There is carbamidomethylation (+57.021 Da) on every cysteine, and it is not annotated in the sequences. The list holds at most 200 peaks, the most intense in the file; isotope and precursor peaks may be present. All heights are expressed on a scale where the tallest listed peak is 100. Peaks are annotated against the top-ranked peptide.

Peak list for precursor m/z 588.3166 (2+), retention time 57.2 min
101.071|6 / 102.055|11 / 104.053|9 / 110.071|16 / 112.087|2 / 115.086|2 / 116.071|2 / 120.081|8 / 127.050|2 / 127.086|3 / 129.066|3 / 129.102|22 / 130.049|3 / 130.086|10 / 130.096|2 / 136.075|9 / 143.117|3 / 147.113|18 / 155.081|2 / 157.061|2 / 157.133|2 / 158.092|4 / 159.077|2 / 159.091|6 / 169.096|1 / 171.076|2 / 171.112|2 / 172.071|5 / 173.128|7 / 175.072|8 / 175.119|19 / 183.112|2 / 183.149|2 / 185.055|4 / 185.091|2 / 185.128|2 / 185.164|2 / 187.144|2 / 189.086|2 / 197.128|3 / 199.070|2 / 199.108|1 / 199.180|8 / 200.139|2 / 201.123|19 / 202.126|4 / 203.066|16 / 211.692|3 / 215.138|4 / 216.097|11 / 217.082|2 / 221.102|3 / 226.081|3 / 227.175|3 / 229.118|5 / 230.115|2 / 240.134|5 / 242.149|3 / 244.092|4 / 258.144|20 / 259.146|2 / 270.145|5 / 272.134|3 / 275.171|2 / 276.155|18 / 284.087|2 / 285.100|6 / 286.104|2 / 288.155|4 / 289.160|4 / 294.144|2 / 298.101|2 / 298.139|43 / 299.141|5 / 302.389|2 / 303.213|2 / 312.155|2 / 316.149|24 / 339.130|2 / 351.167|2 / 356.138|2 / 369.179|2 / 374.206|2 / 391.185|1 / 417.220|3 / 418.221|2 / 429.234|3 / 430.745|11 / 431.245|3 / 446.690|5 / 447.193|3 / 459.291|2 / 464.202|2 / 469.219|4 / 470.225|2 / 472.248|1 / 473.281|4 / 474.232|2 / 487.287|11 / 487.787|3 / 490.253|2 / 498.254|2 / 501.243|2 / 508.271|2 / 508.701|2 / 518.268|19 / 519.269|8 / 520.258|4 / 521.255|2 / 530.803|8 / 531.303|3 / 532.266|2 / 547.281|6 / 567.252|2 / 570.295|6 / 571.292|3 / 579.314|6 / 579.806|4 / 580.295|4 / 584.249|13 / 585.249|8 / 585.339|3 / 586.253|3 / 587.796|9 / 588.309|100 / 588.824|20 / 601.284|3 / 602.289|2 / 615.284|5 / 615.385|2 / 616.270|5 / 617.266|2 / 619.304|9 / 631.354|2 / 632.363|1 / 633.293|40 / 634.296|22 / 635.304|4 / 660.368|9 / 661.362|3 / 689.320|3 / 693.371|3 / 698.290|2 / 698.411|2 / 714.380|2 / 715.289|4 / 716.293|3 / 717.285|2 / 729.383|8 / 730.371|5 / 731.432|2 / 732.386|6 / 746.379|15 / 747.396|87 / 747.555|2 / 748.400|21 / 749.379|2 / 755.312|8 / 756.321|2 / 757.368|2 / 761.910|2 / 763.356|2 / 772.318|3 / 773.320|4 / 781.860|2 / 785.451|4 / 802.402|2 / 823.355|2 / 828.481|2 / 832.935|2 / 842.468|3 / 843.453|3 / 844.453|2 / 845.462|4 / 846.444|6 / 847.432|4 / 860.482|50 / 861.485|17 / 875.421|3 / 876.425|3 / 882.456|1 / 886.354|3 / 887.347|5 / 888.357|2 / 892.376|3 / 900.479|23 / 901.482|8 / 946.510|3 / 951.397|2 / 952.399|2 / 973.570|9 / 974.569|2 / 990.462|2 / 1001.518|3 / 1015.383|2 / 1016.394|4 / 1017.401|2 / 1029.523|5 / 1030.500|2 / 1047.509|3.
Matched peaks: 147.113 is y1 +K, 276.155 is y2 +E, 391.185 is y3 +D, 547.281 is y4 +R, 660.368 is y5 +I, 747.396 is y6 +S, 374.206 is y6++, 860.482 is y7 +I, 430.745 is y7++, 973.570 is y8 +L, 487.287 is y8++, 530.803 is y9++ +S, 203.066 is b2 +DS, 316.149 is b3 +L, 429.234 is b4 +I, 785.451 is b7 +SIR, 900.479 is b8 +D, 1029.523 is b9 +E, 129.102 is y1-H2O, 130.086 is y1-NH3, 258.144 is y2-H2O, 729.383 is y6-H2O, 730.371 is y6-NH3, 842.468 is y7-H2O, 843.453 is y7-NH3, 185.055 is b2-H2O, 298.139 is b3-H2O, 498.254 is b5-H2O, 175.072 is a2, 288.155 is a3, 1001.518 is a9, 579.314 is prec-H2O++, 579.806 is prec-NH3++, 588.309 is prec++, 173.128 is int. SL-CO, 183.112 is int. SL-H2O, 199.180 is int. LI-CO, 201.123 is int. SL, 227.175 is int. LI, 272.134 is int. RD, 472.248 is int. SIRD, 102.055 is Imm-E, 112.087 is Imm-R-NH3, 202.126 is int. SL isotope, 259.146 is y2-H2O isotope, 299.141 is b3-H2O isotope, 431.245 is y7++ isotope, 487.787 is y8++ isotope, 531.303 is y9++ isotope, 661.362 is y5 isotope, 748.400 is y6 isotope, 844.453 is y7-NH3 isotope, 861.485 is y7 isotope, 901.482 is b8 isotope, 974.569 is y8 isotope
Peptide: DSLISIRDEK [very strong]
Formula: C49H86N14O19
Precursor error: -0.6 ppm
Share of listed intensity explained: 53%
Bonds covered: 9 of 9
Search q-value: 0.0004
Measured neutral mass: 1174.619 Da
Likely interfering peptide: HM[Oxidation]ALDMGNEIDTQNR/3 at m/z 587.59, with 175.119 is y1, 285.100 is b2, 289.160 is y2, 356.138 is b3, 417.220 is y3, 469.219 is b4, 518.268 is y4, 584.249 is b5, 633.293 is y5, 715.289 is b6, 746.379 is y6, 772.318 is b7, 875.421 is y7, 886.354 is b8, 1015.383 is b9

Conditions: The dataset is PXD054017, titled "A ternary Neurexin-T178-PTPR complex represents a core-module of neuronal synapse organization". Species in the dataset: Mus musculus and Rattus norvegicus. Experimental condition: material: brain membrane fraction; treatment: none (input membranes); method: Q Exactive HF-X, HCD top25. enzyme=trypsin. Ions fragmented via HCD.